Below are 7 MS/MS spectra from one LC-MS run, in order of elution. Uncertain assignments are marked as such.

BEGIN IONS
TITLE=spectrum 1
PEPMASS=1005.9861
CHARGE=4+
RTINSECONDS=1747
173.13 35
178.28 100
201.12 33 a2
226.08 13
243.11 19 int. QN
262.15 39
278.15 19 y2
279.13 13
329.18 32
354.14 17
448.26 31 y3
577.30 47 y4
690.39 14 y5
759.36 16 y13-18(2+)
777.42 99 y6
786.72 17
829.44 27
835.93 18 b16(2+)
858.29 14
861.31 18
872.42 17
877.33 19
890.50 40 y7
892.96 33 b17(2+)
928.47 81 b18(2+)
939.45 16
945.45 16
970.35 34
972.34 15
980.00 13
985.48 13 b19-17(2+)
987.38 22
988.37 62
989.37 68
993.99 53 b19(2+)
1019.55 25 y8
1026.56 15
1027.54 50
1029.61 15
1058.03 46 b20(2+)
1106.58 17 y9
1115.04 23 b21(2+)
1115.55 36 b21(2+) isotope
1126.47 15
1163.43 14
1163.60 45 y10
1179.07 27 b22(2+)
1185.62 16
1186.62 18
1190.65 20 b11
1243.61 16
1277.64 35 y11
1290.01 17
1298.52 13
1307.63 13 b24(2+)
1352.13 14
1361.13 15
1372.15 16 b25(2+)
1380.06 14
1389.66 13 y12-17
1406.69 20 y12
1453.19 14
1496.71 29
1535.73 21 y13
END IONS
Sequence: DISIANHVINIHTGNANAMQNQQEENGSEISIEK[+42.0106]MK as its M+1 isotope (0.95)

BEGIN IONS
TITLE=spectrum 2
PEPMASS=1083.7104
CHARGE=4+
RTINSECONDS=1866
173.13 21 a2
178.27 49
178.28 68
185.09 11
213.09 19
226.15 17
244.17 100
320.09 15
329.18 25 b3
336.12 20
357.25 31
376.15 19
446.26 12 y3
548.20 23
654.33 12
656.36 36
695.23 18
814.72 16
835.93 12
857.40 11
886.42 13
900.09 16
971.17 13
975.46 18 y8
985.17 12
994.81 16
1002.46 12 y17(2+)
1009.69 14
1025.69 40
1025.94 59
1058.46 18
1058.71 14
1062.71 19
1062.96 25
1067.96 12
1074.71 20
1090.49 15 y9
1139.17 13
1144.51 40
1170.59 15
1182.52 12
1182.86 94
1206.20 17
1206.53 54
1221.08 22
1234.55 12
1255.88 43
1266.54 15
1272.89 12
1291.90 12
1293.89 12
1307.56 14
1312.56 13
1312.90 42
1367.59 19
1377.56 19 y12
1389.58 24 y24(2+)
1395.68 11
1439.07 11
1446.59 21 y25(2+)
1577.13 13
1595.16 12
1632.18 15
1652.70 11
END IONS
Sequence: SIQVYNSNNAANYNDDQDDADERDLLGDDDGDDLEK[+42.0106]EK as its M+1 isotope (0.25); or SIQVYNSNNAANYNDDQDDADERDLLGDDDGDDLEKEK[+42.0106] as its M+1 isotope (0.05); or SIQVYNSN[+0.9840]NAANYNDDQDDADERDLLGDDDGDDLEK[+42.0106]EK (0.05); or SIQVYN[+0.9840]SNNAANYNDDQDDADERDLLGDDDGDDLEK[+42.0106]EK (0.05)

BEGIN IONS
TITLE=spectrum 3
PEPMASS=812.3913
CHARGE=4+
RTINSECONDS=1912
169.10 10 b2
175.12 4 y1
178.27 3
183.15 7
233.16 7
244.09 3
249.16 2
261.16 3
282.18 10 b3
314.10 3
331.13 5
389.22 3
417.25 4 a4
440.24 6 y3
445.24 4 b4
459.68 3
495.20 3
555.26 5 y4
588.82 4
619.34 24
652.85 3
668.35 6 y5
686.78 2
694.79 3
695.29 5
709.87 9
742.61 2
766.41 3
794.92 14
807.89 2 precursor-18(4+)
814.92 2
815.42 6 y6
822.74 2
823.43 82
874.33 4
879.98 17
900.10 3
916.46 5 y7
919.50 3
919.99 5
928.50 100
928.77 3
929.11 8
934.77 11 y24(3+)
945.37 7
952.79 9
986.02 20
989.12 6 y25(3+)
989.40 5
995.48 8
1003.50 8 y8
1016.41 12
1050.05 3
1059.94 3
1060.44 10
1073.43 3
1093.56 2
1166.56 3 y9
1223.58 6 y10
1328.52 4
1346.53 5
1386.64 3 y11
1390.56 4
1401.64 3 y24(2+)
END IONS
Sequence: PAIYPTEDTEGNKLTTEYGYSTFIDHQR (0.90)

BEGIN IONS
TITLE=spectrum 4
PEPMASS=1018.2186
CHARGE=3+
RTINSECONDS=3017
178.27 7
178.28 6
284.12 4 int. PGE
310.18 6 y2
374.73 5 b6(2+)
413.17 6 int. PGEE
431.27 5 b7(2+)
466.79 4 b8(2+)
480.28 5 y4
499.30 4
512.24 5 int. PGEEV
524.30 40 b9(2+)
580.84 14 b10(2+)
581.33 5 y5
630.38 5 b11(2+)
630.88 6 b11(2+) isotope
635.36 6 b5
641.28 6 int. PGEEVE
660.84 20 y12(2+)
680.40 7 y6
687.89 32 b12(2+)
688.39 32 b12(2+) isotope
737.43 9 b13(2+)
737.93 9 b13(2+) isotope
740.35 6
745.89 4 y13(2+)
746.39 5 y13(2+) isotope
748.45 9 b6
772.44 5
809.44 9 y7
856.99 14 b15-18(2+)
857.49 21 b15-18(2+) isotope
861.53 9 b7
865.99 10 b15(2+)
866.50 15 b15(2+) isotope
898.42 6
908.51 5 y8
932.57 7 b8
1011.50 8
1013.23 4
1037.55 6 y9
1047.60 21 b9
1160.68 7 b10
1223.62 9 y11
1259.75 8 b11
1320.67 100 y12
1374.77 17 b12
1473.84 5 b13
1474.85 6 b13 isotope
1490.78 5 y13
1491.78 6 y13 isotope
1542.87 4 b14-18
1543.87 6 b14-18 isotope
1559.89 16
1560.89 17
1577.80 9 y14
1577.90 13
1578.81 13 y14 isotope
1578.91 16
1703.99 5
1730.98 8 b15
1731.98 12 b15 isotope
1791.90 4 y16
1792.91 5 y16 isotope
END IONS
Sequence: HREVILLADLVDVSK[+42.0106]PGEEVEVTGIYK as its M+2 isotope (0.99)

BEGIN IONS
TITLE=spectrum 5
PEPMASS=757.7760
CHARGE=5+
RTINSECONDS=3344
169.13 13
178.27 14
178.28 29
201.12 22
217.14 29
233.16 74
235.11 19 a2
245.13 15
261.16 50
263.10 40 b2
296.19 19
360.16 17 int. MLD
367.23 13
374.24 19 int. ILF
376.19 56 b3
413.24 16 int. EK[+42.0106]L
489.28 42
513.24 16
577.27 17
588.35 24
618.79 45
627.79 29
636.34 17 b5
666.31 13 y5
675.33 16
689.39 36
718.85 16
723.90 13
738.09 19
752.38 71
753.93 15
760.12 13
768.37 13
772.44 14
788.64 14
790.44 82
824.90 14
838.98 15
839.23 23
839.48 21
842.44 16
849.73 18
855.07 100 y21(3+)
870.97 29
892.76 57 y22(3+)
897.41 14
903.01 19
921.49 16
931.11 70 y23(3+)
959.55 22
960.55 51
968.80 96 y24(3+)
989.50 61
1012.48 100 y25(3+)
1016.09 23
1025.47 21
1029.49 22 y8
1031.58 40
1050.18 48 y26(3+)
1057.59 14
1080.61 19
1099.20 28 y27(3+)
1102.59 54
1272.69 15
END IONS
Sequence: FDILFLMLDIPSRDDDEK[+42.0106]LAEHVTYVHMHNK as its M+1 isotope (0.90)

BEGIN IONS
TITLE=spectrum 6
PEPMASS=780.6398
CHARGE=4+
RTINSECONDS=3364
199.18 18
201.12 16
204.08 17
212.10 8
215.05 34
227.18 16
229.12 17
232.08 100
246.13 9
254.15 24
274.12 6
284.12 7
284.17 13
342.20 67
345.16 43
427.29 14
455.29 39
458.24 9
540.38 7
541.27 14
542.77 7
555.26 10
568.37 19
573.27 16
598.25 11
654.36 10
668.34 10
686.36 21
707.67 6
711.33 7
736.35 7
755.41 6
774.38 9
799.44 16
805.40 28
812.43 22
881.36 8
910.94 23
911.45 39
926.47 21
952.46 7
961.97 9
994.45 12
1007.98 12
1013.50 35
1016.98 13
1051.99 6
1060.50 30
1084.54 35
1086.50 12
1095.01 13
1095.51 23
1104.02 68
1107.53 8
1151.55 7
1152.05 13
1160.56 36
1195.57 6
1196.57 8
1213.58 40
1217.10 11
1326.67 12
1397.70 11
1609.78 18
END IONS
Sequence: none found

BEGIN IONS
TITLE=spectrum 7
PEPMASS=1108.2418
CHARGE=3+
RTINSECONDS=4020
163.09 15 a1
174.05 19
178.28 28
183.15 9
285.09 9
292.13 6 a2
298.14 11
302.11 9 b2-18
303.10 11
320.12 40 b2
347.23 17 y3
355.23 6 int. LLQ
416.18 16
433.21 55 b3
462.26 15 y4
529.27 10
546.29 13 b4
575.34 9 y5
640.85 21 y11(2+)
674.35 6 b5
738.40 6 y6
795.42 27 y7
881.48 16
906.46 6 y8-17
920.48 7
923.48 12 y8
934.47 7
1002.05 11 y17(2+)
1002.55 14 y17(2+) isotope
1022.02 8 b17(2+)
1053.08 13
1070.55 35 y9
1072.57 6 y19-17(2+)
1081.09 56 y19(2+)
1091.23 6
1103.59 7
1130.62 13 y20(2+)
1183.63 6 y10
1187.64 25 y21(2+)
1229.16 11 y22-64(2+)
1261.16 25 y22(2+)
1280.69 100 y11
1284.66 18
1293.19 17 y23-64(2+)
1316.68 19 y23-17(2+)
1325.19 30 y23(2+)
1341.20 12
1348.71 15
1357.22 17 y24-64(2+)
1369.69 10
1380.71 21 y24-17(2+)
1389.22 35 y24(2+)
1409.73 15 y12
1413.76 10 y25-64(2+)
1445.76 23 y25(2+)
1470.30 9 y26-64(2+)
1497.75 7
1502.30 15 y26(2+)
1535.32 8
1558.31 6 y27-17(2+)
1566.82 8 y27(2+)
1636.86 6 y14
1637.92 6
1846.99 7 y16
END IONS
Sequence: W[+3.9949]ELLQQM[+15.9949]NVGTRPINLEPIFQGYIDSLK (0.90)

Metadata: The sample was obtained from Saccharomyces cerevisiae. Crosslinking mass spectrometry was used to check the 3D organisation of the phosphorylated MCM2-7 double hexamer bound to Sld3-Sld7, especially the flexible Sld3/7 regions, in support of cryo-EM models. A single BS3-crosslinked preparation was digested and fractionated by size exclusion chromatography, and each fraction was analysed by LC-MS/MS, with some fractions injected twice. Peptides were generated by digestion with trypsin. Data acquired on Orbitrap Fusion Lumos.